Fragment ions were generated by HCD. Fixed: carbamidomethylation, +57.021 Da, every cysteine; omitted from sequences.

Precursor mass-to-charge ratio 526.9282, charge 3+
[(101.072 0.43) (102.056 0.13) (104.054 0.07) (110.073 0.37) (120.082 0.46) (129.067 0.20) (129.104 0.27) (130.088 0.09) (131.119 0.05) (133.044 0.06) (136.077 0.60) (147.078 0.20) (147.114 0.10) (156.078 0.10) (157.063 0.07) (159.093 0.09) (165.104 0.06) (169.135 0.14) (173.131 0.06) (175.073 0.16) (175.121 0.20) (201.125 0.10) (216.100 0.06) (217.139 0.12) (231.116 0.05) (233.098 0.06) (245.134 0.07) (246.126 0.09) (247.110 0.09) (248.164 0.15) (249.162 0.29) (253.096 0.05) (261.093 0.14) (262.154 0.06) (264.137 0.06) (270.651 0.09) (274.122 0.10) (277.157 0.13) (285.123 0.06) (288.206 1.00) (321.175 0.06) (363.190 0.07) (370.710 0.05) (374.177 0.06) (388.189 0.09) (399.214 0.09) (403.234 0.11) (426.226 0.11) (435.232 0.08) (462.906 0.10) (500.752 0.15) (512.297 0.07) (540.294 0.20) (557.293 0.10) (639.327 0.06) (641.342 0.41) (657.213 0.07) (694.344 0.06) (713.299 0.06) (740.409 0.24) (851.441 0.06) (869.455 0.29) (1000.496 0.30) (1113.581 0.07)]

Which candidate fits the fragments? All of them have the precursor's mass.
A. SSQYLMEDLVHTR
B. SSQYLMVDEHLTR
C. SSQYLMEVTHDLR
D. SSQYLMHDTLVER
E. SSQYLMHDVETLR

Answer: C
Compare the matched b and y ions: 11 for A, 8 for B, 16 for C, 9 for D and 9 for E.

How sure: confident
Peak assignments: 175.12 -> y1, 288.21 -> y2, 403.23 -> y3, 540.29 -> y4, 270.65 -> y4²⁺, 641.34 -> y5, 321.18 -> y5²⁺, 740.41 -> y6, 370.71 -> y6²⁺, 869.46 -> y7, 435.23 -> y7²⁺, 1000.50 -> y8, 500.75 -> y8²⁺, 1113.58 -> y9, 557.29 -> y9²⁺, 175.07 -> b2, 851.44 -> y7-H2O, 426.23 -> y7-H2O²⁺, 694.34 -> y11-NH3²⁺, 157.06 -> b2-H2O, 285.12 -> b3-H2O, 147.08 -> a2, 173.13 -> int(VT-CO), 201.13 -> int(VT), 216.10 -> int(SQ), 217.14 -> int(LM-CO), 233.10 -> int(ME-CO), 245.13 -> int(LM), 249.16 -> int(YL-CO), 253.10 -> int(HD), 261.09 -> int(ME), 277.16 -> int(YL), 374.18 -> int(LME), 101.07 -> imm Q, 102.06 -> imm E, 104.05 -> imm M, 110.07 -> imm H, 136.08 -> imm Y